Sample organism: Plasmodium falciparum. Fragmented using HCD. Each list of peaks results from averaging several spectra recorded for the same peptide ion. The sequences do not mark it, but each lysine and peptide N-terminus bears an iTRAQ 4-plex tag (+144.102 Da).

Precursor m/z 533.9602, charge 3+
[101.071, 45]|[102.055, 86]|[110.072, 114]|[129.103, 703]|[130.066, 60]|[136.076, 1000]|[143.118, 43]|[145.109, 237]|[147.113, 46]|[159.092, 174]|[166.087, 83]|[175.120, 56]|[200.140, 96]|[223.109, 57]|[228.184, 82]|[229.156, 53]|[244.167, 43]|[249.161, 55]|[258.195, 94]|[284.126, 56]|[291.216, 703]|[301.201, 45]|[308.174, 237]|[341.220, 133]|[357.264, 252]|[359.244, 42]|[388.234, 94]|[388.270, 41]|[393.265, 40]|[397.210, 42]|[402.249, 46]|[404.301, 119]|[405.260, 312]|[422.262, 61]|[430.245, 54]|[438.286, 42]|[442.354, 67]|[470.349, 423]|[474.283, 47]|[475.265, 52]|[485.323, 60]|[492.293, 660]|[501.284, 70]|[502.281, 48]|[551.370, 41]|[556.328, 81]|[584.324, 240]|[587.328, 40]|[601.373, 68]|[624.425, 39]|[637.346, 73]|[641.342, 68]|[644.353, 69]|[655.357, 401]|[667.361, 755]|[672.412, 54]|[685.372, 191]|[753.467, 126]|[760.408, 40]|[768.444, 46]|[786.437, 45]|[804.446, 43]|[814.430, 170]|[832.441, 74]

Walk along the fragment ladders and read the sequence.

The 3+ precursor at m/z 533.9602 corresponds to a neutral mass of 1598.859 Da.

y series (read from the C-terminus; start 19.018, water plus a proton):
y1 291.216: +272.198 = K(+144.10)
y2 405.260: +114.044 = N
y3 492.293: +87.033 = S
y4 655.357: +163.064 = Y
y5 768.444: +113.087 = L/I
Last y ion to whole peptide (MH+): 831.42 = a stretch of undetermined residues

b series read N-terminus first; origin at a proton (1.007):
b1 308.174: +307.167 = Y with the terminal +144.10
b3 584.324: +276.150 = perhaps L/I + Y (order unknown)
b4 685.372: +101.048 = T
b5 832.441: +147.069 = F

The steps fix Y{276.150}TFLYSNK, where a mass stands for residues that they leave open. Leu and Ile weigh the same, so both are written L.

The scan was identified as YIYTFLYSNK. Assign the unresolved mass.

Gap 276.150 -> IY (276.147)
Its calculated mass is 1598.859 Da, and the precursor gives 1598.859.

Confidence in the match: confident
Annotation: imm(Y) (136.076) | b4-H2O (667.361) | y1 (291.216) | y3 (492.293) | y4 (655.357) | y2 (405.260) | b3 (584.324) | b1 (308.174) | tag ion (145.109) | b4 (685.372) | b5-H2O (814.430) | y2-NH3 (388.234) | a3 (556.328) | b5 (832.441) | y4-H2O (637.346) | y3-NH3 (475.265) | y3-H2O (474.283) | y5 (768.444) | a5 (804.446) | a2 (393.265)